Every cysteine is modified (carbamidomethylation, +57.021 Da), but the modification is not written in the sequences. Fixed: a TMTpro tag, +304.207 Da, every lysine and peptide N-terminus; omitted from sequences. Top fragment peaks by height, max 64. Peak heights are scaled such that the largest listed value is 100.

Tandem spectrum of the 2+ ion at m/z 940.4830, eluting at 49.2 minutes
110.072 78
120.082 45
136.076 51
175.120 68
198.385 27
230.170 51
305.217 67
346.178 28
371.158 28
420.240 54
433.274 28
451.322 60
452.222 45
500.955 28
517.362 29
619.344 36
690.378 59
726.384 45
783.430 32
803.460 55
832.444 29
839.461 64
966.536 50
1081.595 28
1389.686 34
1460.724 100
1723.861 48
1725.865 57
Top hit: DAGAALYVFSEYNR, probability 99%
Modified residues: only the fixed ones; Molecular formula: C79[13C]7H127N19[15N]2O26; Precursor error: +4.1 ppm; Bonds covered: 8 of 13; From protein: Zinc phosphodiesterase ELAC protein 2 (Elac2, Q80Y81); Observed mass: 1878.951 Da; Residues the ladder does not order: G3-A4, V8-E11, Y12-N13
Fragment ions: y1 = 175.120, y3 = 452.222, y12 = 1389.686, y13 = 1460.724, b1 = 420.240, b4 = 619.344, b5 = 690.378, b6 = 803.460, b7 = 966.536, imm F = 120.082, imm Y = 136.076, intact tag = 305.217

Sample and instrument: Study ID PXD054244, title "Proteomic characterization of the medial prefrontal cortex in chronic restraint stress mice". Sample: Mus musculus. The sample: material: medial prefrontal cortex. The sample was digested using trypsin. Data were collected on Orbitrap Fusion Lumos.